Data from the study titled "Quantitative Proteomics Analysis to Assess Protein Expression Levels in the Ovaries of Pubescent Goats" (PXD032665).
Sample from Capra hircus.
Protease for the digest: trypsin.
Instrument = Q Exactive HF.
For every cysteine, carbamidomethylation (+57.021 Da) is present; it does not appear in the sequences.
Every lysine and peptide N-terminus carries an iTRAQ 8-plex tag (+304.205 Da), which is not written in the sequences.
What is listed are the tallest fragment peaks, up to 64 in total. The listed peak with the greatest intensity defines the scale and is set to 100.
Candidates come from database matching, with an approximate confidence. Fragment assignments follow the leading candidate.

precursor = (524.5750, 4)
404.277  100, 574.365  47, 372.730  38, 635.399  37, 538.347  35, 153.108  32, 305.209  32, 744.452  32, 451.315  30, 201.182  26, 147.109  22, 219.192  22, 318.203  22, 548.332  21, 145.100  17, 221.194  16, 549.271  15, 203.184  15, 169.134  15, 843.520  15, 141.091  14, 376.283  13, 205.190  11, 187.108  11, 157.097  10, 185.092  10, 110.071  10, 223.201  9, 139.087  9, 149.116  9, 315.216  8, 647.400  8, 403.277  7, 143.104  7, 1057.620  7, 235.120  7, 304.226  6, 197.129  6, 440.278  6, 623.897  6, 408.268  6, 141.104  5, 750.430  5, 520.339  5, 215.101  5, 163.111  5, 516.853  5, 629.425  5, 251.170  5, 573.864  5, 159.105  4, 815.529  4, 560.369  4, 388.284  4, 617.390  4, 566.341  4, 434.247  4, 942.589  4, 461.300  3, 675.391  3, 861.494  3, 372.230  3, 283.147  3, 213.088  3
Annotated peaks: 404.28 b1, 574.37 b5^2+, 635.40 y3, 538.35 y2, 305.21 tag ion, 744.45 internal PVKD, 451.32 y1, 318.20 y3^2+, 843.52 internal PVKDV, 376.28 a1, 647.40 internal VKD, 623.90 b6^2+, 750.43 y4, 520.34 y2-18, 516.85 b4^2+, 629.43 internal PVK, 617.39 y3-18, 942.59 internal PVKDVV
Potential peptides:
* VPVKDVVDPSK	almost certain
PTMs: only the fixed ones; Calculated monoisotopic mass: 2094.2817 Da; Precursor mass error: -5.1 ppm; Share of listed intensity explained: 47%; Bond coverage: 8 of 10; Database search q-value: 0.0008; Measured neutral mass: 2094.271 Da